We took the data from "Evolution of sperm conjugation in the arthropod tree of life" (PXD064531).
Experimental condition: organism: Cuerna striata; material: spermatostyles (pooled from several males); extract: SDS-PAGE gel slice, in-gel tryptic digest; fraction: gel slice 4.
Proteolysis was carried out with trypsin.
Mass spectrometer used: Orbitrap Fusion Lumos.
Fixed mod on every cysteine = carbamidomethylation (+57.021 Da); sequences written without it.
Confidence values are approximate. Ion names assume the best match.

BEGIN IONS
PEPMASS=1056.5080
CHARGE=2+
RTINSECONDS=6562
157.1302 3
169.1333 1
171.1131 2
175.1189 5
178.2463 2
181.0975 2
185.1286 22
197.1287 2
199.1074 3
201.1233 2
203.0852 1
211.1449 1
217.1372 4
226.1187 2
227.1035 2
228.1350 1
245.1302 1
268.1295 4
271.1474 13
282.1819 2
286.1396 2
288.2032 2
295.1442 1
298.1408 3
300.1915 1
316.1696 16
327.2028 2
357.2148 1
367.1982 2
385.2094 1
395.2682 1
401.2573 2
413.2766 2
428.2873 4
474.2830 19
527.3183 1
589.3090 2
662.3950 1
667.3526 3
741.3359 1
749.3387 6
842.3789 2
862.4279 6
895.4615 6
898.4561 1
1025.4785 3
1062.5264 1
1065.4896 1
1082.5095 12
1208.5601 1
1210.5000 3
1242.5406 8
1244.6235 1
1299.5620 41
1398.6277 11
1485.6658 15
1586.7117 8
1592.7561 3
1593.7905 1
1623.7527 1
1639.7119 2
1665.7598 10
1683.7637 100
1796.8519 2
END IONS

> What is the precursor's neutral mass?
2111.001 Da = 2 × (m/z − 1.00728).

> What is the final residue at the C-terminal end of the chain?
The residue is arginine (R).

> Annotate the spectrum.
y(1)+ 175.1189, y(2)+ 288.2032, y(3)+ 474.2830, y(4)+ 589.3090, y(5)+ 749.3387, y(6)+ 862.4279, y(7)+ 1025.4785, y(8)+ 1082.5095, y(9)+ 1242.5406, y(10)+ 1299.5620, b(2)+ 171.1131, y(8)-NH3+ 1065.4896, y(12)-H2O++ 741.3359, int PTS-H2O 268.1295, int PTS 286.1396, int AMI 316.1696

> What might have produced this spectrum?
VAMIPTSIGCGYLCDWIR
Certainty: confident, 99%
Alternatives: none close

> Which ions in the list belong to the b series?
b2.